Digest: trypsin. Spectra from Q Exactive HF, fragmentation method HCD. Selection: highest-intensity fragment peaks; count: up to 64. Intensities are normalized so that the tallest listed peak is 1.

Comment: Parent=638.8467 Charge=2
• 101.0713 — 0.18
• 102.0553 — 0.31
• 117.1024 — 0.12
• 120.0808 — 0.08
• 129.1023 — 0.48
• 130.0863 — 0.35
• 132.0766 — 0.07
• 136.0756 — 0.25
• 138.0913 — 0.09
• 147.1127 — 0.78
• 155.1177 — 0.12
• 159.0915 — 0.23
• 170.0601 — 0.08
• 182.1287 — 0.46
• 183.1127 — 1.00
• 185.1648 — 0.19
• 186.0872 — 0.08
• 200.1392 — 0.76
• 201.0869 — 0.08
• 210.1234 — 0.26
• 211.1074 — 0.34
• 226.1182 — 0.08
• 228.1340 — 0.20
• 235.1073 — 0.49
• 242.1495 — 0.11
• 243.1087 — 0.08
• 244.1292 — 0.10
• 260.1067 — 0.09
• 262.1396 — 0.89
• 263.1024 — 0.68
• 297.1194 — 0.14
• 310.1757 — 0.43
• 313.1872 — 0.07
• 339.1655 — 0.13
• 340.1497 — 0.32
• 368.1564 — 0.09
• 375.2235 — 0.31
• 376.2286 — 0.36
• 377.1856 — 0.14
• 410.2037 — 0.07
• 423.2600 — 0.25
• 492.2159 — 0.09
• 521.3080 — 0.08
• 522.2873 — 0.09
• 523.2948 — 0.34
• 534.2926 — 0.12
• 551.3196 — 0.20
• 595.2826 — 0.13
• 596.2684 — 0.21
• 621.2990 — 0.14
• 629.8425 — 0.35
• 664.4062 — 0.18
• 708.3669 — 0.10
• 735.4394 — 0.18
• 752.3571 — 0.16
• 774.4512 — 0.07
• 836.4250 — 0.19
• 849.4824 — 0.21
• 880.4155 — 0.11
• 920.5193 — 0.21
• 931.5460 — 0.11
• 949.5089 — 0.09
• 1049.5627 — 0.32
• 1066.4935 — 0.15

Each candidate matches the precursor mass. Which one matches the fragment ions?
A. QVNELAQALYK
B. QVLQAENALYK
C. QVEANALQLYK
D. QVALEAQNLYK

C = QVEANALQLYK.

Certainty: almost certain, 99%
Assigned peaks: y1 at 147.1127; a2 at 200.1392; y1-H2O at 129.1023; y2 at 310.1757; y1-NH3 at 130.0863; parent-H2O++ at 629.8425; b2-NH3 at 211.1074; y9 at 1049.5627; b3-NH3 at 340.1497; imm E at 102.0553; b2-H2O at 210.1234; imm Y at 136.0756; y3 at 423.2600; y8 at 920.5193; b6-NH3 at 596.2684; y7 at 849.4824; y4 at 551.3196; b2 at 228.1340; b8-H2O at 836.4250; y5 at 664.4062; y6 at 735.4394; a1 at 101.0713; b6-H2O at 595.2826; b3-H2O at 339.1655; y4-NH3 at 534.2926; int(LQ) at 242.1495; b7-H2O at 708.3669; b9-H2O at 949.5089; int(EA) at 201.0869; int(AN) at 186.0872; b4-H2O at 410.2037; int(ALQ) at 313.1872